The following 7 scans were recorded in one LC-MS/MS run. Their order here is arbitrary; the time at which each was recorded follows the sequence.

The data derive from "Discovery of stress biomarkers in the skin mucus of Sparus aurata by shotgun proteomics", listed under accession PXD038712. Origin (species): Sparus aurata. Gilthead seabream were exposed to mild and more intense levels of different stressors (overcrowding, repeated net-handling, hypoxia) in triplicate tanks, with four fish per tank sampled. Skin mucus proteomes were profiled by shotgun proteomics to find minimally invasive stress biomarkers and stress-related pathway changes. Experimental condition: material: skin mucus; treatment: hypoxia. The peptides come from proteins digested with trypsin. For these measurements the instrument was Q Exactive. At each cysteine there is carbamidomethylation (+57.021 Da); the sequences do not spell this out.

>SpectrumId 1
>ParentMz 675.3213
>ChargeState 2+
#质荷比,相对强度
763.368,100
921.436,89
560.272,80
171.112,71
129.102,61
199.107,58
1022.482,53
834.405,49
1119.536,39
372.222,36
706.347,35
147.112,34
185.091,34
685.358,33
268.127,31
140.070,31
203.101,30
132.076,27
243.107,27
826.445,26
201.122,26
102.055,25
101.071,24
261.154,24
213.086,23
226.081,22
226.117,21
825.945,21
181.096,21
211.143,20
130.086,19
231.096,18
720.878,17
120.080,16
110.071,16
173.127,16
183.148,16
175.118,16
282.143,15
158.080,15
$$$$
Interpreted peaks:
147.112 y1 +K
261.154 y2 +N
706.347 y6
763.368 y7 +G
834.405 y8 +A
921.436 y9 +S
1022.482 y10 +T
1119.536 y11 +P
560.272 y11 2+
231.096 b2 +ET
129.102 y1-H2O
130.086 y1-NH3
213.086 b2-H2O
102.055 a1
203.101 a2
171.112 internal TP-CO
181.096 internal TP-H2O
199.107 internal TP
226.117 internal AGP
120.080 imm(F)
Proposed sequence: ETPTSAGPNSFNK
ID confidence: 99%
Recorded at 27.8 min

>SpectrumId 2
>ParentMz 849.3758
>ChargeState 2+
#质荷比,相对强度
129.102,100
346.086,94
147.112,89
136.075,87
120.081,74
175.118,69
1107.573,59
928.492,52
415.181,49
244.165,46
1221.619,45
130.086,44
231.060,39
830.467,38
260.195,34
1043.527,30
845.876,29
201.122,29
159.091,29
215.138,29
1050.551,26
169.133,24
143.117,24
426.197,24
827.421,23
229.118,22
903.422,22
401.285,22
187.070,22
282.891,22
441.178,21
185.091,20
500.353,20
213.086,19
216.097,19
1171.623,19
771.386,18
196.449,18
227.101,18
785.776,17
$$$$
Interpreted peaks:
175.118 y1 +R
401.285 y3 +LL
500.353 y4 +V
830.467 y7 +SQD
1050.551 y9 +GY
1107.573 y10 +G
1221.619 y11 +N
231.060 b2 +DD
346.086 b3 +D
136.075 imm(Y)
Proposed sequence: DDDMNGGYSQDVLLR
ID confidence: 99%
Recorded at 95.1 min

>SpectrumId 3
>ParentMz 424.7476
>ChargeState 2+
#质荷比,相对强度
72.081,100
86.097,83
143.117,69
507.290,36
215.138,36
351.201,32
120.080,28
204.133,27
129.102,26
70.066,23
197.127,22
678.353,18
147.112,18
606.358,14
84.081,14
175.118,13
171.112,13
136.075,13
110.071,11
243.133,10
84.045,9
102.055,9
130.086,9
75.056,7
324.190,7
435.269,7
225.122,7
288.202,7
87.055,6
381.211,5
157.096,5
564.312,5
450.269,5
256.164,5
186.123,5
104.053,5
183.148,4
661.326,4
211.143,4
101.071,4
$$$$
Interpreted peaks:
147.112 y1 +K
204.133 y2 +G
351.201 y3 +F
450.269 y4 +V
507.290 y5 +G
606.358 y6 +V
243.133 b2 +EL
129.102 y1-H2O
130.086 y1-NH3
186.123 y2-H2O
225.122 b2-H2O
324.190 b3-H2O
381.211 b4-H2O
102.055 a1
215.138 a2
157.096 internal VG
256.164 internal VGV
72.081 imm(V)
84.045 imm(E-H2O)
84.081 imm(K-NH3)
86.097 imm(L/I)
120.080 imm(F)
Proposed sequence: ELVGVFGK
ID confidence: 99%
Recorded at 71.4 min

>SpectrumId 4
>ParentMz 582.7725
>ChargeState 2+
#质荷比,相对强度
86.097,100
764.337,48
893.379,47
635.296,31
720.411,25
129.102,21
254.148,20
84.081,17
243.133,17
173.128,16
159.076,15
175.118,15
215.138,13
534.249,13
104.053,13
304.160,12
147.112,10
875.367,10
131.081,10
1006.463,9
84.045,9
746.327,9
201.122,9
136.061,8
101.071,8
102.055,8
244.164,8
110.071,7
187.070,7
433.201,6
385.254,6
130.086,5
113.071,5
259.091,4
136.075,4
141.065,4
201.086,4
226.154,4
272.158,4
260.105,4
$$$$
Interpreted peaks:
175.118 y1 +R
304.160 y2 +E
433.201 y3 +E
534.249 y4 +T
635.296 y5 +T
764.337 y6 +E
893.379 y7 +E
1006.463 y8 +L
159.076 b2 +AS
272.158 b3 +L
746.327 y6-H2O
875.367 y7-H2O
141.065 b2-H2O
254.148 b3-H2O
131.081 a2
244.164 a3
173.128 internal SL-CO
201.122 internal SL
215.138 internal LE-CO
243.133 internal LE
259.091 internal EE
84.045 imm(E-H2O)
86.097 imm(L/I)
102.055 imm(E)
Proposed sequence: ASLEETTEER
ID confidence: 99%
Recorded at 24.2 min

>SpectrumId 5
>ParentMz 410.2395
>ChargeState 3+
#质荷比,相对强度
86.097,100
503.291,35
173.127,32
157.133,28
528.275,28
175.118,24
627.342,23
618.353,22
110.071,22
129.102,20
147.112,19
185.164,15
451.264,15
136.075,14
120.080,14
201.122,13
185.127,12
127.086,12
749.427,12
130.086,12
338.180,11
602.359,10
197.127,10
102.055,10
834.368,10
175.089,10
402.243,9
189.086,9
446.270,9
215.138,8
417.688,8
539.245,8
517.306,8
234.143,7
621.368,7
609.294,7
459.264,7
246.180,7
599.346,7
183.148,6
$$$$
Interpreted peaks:
175.118 y1 +R
402.243 y3 +NI
503.291 y4 +T
602.359 y5 +V
528.275 b4
627.342 b5 +V
127.086 b2-NH3 2+
599.346 a5
86.097 imm(L/I)
102.055 imm(E)
Proposed sequence: LREEVVTNIR
ID confidence: 99%
Recorded at 37.4 min

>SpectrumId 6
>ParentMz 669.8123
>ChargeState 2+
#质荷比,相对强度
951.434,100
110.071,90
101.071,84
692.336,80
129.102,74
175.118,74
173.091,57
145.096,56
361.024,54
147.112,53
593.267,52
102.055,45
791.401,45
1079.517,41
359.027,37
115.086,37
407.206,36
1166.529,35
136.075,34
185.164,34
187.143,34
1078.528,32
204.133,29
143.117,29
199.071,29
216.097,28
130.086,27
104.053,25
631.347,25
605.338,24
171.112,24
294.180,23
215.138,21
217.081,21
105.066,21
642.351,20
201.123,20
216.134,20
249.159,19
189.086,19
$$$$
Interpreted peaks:
175.118 y1 +R
407.206 y3 +TM
593.267 y5 +AD
692.336 y6 +V
791.401 y7 +V
951.434 y8 +C
1166.529 y10 +SQ
173.091 b2 +TA
145.096 a2
101.071 imm(Q)
104.053 imm(M)
Proposed sequence: TASQCVVADTMR
ID confidence: 99%
Recorded at 38.7 min

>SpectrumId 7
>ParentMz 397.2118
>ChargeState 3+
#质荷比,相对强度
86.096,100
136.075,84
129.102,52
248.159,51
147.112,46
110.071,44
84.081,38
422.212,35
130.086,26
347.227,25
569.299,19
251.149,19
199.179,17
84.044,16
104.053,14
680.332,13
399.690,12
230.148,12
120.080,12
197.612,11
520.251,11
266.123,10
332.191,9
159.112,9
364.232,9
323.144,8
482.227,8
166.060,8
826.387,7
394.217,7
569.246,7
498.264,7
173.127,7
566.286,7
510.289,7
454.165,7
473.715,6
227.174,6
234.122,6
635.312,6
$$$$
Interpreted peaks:
147.112 y1 +K
248.159 y2 +T
347.227 y3 +V
510.289 y4 +Y
826.387 y7 +SDN
482.227 y8 2+ +H
227.174 b2 +LL
364.232 b3 +H
566.286 b5 +SD
680.332 b6 +N
129.102 y1-H2O
130.086 y1-NH3
230.148 y2-H2O
473.715 y8-NH3 2+
199.179 a2
251.149 internal LH
454.165 internal HSDN
84.081 imm(K-NH3)
86.096 imm(L/I)
110.071 imm(H)
136.075 imm(Y)
Proposed sequence: LLHSDNYVTK
ID confidence: 99%
Recorded at 29.2 min